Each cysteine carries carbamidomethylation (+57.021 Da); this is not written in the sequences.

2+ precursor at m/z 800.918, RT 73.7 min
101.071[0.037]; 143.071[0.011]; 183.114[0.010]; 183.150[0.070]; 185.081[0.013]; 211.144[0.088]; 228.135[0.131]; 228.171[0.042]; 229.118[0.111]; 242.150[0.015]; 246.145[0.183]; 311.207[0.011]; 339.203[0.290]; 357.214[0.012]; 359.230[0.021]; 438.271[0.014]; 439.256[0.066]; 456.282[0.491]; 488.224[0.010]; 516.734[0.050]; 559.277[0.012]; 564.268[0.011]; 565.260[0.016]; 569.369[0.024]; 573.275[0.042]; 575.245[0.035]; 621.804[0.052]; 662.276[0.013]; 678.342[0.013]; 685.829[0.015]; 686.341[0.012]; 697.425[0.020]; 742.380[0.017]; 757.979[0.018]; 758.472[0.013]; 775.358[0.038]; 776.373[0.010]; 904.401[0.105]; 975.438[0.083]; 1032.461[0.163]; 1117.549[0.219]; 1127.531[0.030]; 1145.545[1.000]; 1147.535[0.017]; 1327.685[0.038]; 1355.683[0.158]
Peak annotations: 246.15 y2, 359.23 y3, 456.28 y4, 569.37 y5, 697.43 y7, 575.25 b5, 662.28 b6, 775.36 b7, 904.40 b8, 975.44 b9, 488.22 b9^2, 1032.46 b10, 516.73 b10^2, 1145.55 b11, 573.28 b11^2, 621.80 b12^2, 1355.68 b13, 678.34 b13^2, 742.38 b14^2, 228.14 y2-18, 229.12 y2-17, 438.27 y4-18, 439.26 y4-17, 1127.53 b11-18, 564.27 b11-18^2, 1117.55 a11, 1327.69 a13, 183.15 int. LP-28, 211.14 int. LP, 242.15 int. LQ, 339.20 int. PLQ, 101.07 imm. Q
Ranked matches: {"SSREDSLEAGLPLQV": 0.99}
Molecular formula: C67H113N19O26; Calculated monoisotopic mass: 1599.8104 Da; Intensity explained: 94%; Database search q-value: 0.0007; Order not fixed by the main ion series: S1-D5

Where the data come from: Source species: Homo sapiens. Recorded for this sample: genotype: wild type. A protease was not used on the sample before the peptides were measured. Spectrometer: Orbitrap Exploris 480.